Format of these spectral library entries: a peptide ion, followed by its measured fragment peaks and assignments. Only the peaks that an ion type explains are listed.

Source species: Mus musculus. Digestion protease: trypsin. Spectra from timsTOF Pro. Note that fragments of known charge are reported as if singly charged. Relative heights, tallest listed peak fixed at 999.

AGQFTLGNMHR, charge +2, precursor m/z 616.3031
229.1281	30	a3
257.1217	72	b3
426.1840	29	y3-NH3
434.2063	25	int(GQFT)
443.2162	73	y3
488.2074	33	b5-NH3
505.2355	68	b5
543.2672	34	y9-H2O²⁺
543.7544	34	y9-NH3²⁺
552.2770	29	y9²⁺
557.2626	85	y4
597.2568	140	y5-NH3
614.2800	999	y5
727.3685	782	y6
810.4072	56	y7-H2O
811.3873	111	y7-NH3
828.4138	935	y7
975.4829	689	y8
1103.5421	40	y9
1160.5541	40	y10
Certainty: 0.99

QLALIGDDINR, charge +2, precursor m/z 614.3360
242.1480	44	b2
272.1309	50	y2-NH3
289.1592	65	y2
295.1707	55	b3-H2O
313.1819	34	b3
398.2756	52	a4
402.2448	43	y3
408.2586	56	b4-H2O
409.2445	36	b4-NH3
426.2684	66	b4
517.2717	368	y4
632.3006	109	y5
689.3225	999	y6
802.4020	614	y7
915.4908	362	y8
969.5067	34	y9-NH3
986.5240	400	y9
1099.6072	115	y10
Certainty: 0.99